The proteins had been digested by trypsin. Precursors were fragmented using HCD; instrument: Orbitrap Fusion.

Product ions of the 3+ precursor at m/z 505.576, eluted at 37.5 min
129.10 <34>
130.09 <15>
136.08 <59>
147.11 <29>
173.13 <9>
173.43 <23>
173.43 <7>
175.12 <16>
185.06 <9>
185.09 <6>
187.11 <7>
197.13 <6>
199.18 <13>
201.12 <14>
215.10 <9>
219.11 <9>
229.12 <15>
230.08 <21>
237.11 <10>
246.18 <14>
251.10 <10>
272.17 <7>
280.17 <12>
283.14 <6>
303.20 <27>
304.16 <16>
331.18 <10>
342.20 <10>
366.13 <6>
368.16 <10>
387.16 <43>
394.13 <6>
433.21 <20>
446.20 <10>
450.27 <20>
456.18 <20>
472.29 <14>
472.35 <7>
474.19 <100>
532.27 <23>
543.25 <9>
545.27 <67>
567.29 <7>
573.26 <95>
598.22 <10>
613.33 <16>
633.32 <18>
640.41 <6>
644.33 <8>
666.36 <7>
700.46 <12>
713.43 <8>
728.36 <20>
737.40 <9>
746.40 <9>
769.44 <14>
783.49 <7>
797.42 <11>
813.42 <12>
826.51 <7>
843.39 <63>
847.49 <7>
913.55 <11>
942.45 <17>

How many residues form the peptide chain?
13 residues.

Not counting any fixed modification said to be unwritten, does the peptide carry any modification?
No, nothing to report.

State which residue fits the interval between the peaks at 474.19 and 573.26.
The spacing comes out at 99.07. That corresponds to valine (V), residue mass 99.07.

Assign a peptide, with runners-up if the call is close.
RDDSVVDDYFGVK
Est. probability: 99%

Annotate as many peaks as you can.
147.11 y(1) +K, 246.18 y(2) +V, 303.20 y(3) +G, 450.27 y(4) +F, 613.33 y(5) +Y, 728.36 y(6) +D, 843.39 y(7) +D, 942.45 y(8) +V, 387.16 b(3) +RDD, 474.19 b(4) +S, 573.26 b(5) +V, 129.10 y(1)-18, 130.09 y(1)-17, 456.18 b(4)-18, 446.20 a(4), 545.27 a(5), 187.11 int. SV, 215.10 int. VD, 368.16 int. YFG, 394.13 int. DDY, 136.08 imm(Y)

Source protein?
Prolyl endopeptidase (BVRB_008180, A0A0J8B2U4, Beta vulgaris), residues 107 to 119.

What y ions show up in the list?
y1, y2, y3, y4, y5, y6, y7 and y8.